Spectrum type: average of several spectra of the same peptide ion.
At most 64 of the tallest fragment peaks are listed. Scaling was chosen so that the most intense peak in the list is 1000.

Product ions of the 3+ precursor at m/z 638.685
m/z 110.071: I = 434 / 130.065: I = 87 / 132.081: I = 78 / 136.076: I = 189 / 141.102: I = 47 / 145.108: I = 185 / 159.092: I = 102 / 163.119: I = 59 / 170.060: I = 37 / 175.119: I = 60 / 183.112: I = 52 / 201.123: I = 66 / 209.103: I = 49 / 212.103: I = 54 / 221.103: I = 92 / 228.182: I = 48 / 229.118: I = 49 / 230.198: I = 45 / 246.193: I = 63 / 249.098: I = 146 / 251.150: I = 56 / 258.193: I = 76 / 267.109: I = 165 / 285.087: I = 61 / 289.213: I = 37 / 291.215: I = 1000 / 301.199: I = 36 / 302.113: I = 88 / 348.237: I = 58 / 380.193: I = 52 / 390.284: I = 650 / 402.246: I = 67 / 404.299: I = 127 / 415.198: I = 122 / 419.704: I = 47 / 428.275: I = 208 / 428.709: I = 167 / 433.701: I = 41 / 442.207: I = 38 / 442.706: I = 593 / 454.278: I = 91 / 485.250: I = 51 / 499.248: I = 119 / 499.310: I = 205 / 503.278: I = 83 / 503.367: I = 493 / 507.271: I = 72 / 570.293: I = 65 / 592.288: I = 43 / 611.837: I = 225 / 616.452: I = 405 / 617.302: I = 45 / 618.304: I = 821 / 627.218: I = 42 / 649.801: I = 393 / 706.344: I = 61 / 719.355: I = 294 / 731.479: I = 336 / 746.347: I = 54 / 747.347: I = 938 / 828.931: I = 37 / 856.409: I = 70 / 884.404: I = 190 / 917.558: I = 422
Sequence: (+144.10)-IMNDEHIWDILVK(+144.10)
Confidence in the match: 99%
Mods: an iTRAQ 4-plex tag on the N-terminus and an iTRAQ 4-plex tag on K13
Chemical formula: C82[13C]6H140N20[15N]2O23S
Monoisotopic mass: 1913.0324 Da
Bonds covered: 11 of 12
Residues the ladder does not order: M2-N3
Labelled peaks: y1 (291.215), y2 (390.284), y3 (503.367), y4 (616.452), y5 (731.479), y6 (917.558), y12^2 (828.931), b1 (258.193), b3 (503.278), b4 (618.304), b5 (747.347), b6 (884.404), b6^2 (442.706), b7^2 (499.248), b8^2 (592.288), b9^2 (649.801), b10^2 (706.344), b6-H2O^2 (433.701), a1 (230.198), a5 (719.355), a6 (856.409), internal DI-CO (201.123), internal DI (229.118), internal EH-H2O (249.098), internal HI (251.150), internal EH (267.109), internal WD (302.113), internal EHI (380.193), internal IWD (415.198), imm(H) (110.071), imm(W) (159.092), intact tag (145.108)

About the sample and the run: The sample is from Plasmodium falciparum. Dissociation method: HCD.